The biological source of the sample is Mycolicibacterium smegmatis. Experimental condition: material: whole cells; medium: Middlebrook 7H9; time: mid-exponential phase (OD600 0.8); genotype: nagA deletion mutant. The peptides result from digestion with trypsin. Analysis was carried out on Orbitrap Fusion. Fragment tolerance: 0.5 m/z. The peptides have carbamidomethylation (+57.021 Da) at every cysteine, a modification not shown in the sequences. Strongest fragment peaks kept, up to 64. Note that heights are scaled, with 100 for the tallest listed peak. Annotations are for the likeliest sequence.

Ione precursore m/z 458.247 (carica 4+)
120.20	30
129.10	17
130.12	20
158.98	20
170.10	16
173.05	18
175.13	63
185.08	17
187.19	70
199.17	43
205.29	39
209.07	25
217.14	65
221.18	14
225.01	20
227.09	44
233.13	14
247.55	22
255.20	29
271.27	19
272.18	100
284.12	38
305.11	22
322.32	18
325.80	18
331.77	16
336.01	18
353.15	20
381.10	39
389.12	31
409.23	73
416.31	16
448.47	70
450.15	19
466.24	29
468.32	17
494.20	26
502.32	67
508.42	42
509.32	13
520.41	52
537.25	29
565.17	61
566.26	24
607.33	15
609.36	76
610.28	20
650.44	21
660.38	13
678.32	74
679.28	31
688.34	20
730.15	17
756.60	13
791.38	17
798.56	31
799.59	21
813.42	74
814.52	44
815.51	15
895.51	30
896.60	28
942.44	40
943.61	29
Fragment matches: imm F = 120.20, y1 = 175.13, y3++ = 205.29, b5++ = 247.55, y2 = 272.18, y3 = 409.23, a5 = 466.24, b5 = 494.20, y4 = 508.42, y9++ = 520.41, b6 = 607.33, y5 = 609.36, y5 isotope = 610.28, b7 = 678.32, b7 isotope = 679.28, b8 = 791.38, y7 = 813.42, y7 isotope = 814.52, y8 = 942.44, y8 isotope = 943.61
First choice: IGDAHLALPEGFTVHPR, probability 99%
PTMs: none; Chemical formula: C83H128N24O23; Monoisotopic mass: 1828.9584 Da; Matched intensity: 43%; Backbone bonds with an ion: 11 of 16; Observed mass: 1828.959 Da; Residues the ladder does not order: I1-H5, G11-F12